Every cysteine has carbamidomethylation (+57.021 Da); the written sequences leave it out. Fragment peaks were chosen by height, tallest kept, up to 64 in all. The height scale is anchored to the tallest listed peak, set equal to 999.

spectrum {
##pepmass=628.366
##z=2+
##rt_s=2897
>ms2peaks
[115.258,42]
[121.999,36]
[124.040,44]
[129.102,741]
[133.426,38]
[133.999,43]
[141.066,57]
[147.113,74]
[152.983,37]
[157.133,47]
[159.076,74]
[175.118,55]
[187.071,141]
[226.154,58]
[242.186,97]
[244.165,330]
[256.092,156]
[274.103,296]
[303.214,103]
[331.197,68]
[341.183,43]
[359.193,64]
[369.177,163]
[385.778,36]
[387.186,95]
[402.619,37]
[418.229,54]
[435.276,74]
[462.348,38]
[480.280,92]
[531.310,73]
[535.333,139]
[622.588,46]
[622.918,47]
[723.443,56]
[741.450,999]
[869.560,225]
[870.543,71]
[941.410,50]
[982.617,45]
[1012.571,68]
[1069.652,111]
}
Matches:
#1 GESLKPIISSPK, secure, 99%
Modified residues: none | Monoisotopic mass: 1254.7184 Da | Share of listed intensity explained: 77% | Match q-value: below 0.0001 | From protein: non-reducing end alpha-L-arabinofuranosidase (BATR1942_12120, A0ABN3ZCB6) | Position in protein: 383-394 | Species: Bacillus atrophaeus | Order taken from the database: G1-E2, P6-I7
Peak labels:
y1-H2O	129.102
y1	147.113
a2	159.076
b2	187.071
y2-H2O	226.154
internal LK	242.186
y2	244.165
b3-H2O	256.092
b3	274.103
y3	331.197
a4	359.193
b4-H2O	369.177
b4	387.186
y4	418.229
y8^2	435.276
y5	531.310
y10^2	535.333
y7-H2O	723.443
y7	741.450
y9	982.617
b10	1012.571
y10	1069.652

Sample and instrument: The material is from Bacillus atrophaeus ATCC 9372. Recorded for this sample: strain: ATCC 9372; material: spores; extract: SDS-PAGE single band, trypsin digest. Protein digestion was performed with trypsin. Acquisition was done on Q Exactive HF.